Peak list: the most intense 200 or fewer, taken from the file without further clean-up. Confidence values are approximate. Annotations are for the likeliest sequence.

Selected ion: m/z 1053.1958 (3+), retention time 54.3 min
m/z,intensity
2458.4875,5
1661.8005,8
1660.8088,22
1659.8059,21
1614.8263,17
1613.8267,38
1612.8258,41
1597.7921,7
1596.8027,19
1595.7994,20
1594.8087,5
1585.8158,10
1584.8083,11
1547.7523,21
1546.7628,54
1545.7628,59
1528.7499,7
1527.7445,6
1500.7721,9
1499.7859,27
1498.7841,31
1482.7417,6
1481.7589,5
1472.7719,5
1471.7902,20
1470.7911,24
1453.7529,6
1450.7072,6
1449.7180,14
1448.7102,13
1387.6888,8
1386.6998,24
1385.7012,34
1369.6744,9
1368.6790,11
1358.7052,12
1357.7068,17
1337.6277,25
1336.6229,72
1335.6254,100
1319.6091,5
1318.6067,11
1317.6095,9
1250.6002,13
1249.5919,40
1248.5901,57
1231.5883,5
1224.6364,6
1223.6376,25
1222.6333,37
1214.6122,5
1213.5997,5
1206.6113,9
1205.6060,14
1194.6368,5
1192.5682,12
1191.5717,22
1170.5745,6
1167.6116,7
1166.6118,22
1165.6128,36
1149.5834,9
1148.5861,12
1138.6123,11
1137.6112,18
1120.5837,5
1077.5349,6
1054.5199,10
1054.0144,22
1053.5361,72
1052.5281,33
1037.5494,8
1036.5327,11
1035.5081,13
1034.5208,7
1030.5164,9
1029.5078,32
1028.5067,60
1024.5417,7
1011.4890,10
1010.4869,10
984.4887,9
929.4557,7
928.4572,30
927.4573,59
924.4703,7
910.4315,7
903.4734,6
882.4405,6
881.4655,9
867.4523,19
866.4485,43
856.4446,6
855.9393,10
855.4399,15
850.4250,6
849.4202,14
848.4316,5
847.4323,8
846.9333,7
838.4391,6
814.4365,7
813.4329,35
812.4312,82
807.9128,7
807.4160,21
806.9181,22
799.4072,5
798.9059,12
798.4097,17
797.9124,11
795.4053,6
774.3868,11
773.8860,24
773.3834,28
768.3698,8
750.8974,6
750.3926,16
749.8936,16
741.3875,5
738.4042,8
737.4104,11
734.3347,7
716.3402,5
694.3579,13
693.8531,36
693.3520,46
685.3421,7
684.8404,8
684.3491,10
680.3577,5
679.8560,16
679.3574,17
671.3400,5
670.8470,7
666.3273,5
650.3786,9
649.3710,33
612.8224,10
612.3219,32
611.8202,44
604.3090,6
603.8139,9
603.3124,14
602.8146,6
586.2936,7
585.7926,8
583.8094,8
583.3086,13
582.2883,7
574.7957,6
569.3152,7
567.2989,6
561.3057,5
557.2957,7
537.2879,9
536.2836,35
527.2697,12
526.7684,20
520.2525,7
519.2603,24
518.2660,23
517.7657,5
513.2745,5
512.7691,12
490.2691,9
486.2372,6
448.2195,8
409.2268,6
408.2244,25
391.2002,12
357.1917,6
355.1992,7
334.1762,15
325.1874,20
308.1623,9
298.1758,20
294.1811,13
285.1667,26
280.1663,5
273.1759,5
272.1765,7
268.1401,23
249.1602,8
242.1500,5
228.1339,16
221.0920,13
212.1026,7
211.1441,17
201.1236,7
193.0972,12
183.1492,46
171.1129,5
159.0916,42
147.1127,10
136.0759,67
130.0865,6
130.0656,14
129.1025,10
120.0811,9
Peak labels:
147.11 y1+
294.18 y2+
1448.71 y12+
1545.76 y13+
773.38 y13++
1659.81 y14+
285.17 b2+
567.30 b5+
737.41 b7+
866.45 b8+
526.77 b9++
1165.61 b10+
583.31 b10++
1222.63 b11+
611.82 b11++
1385.70 b12+
693.35 b12++
1498.78 b13+
749.89 b13++
1612.83 b14+
806.92 b14++
855.44 b15++
129.10 y1-H2O+
130.09 y1-NH3+
716.34 y12-NH3++
1527.74 y13-H2O+
1528.75 y13-NH3+
268.14 b2-NH3+
849.42 b8-NH3+
1034.52 b9-H2O+
1035.51 b9-NH3+
517.77 b9-H2O++
1148.59 b10-NH3+
574.80 b10-NH3++
1205.61 b11-NH3+
602.81 b11-H2O++
603.31 b11-NH3++
684.35 b12-H2O++
684.84 b12-NH3++
1481.76 b13-NH3+
741.39 b13-NH3++
1594.81 b14-H2O+
1595.80 b14-NH3+
797.91 b14-H2O++
798.41 b14-NH3++
846.93 b15-NH3++
1137.61 a10+
1194.64 a11+
1357.71 a12+
1470.79 a13+
171.11 internal GL
193.10 internal GY-CO
212.10 internal NP
221.09 internal GY
228.13 internal IN
325.19 internal INP
334.18 internal IGY
357.19 internal WIG
391.20 internal YIN
448.22 internal GYIN
486.24 internal GLEW
519.26 internal NEKF
520.25 internal WIGY
582.29 internal PGQGLE
120.08 immonium F
136.08 immonium Y
159.09 immonium W
527.27 b9++ isotope
583.81 b10++ isotope
603.81 b11-NH3++ isotope
612.32 b11++ isotope
612.82 b11++ 2nd isotope
685.34 b12-NH3++ isotope
693.85 b12++ isotope
694.36 b12++ 2nd isotope
750.39 b13++ isotope
750.90 b13++ 2nd isotope
773.89 y13++ isotope
774.39 y13++ 2nd isotope
798.91 b14-NH3++ isotope
799.41 b14-NH3++ 2nd isotope
807.42 b14++ isotope
807.91 b14++ 2nd isotope
847.43 b15-NH3++ isotope
850.43 b8-NH3+ isotope
855.94 b15++ isotope
856.44 b15++ 2nd isotope
867.45 b8+ isotope
1138.61 a10+ isotope
1149.58 b10-NH3+ isotope
1166.61 b10+ isotope
1167.61 b10+ 2nd isotope
1206.61 b11-NH3+ isotope
1223.64 b11+ isotope
1224.64 b11+ 2nd isotope
1358.71 a12+ isotope
1386.70 b12+ isotope
1449.72 y12+ isotope
1471.79 a13+ isotope
1499.79 b13+ isotope
1546.76 y13+ isotope
1596.80 b14-NH3+ isotope
1613.83 b14+ isotope
1614.83 b14+ 2nd isotope
1660.81 y14+ isotope
1661.80 y14+ 2nd isotope
Best hit: QRPGQGLEWIGYINPGNGYTKYNEKFK
Posterior probability: 99%
Mods: none
Formula: C145H213N39O41
Theoretical neutral mass: 3156.5781 Da
Precursor error: -4.0 ppm
Explained intensity: 54%
Cleavages seen: 13 of 26
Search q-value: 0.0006

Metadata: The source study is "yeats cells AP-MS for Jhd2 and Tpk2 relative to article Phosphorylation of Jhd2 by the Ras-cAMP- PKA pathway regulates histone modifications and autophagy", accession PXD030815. Derived from Saccharomyces cerevisiae. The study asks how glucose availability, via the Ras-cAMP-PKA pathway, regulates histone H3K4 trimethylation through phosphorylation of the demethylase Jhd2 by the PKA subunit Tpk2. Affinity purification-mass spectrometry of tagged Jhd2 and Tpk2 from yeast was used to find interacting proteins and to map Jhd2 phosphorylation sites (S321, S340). Sample conditions: material: affinity-purified protein complexes from cell lysate; medium: YPD rich medium; time: grown to OD600 1.0; extract: anti-FLAG or IgG bead affinity purification, on-bead trypsin digest. Proteins were digested with trypsin. The instrument was Q Exactive HF, and the fragmentation method was HCD.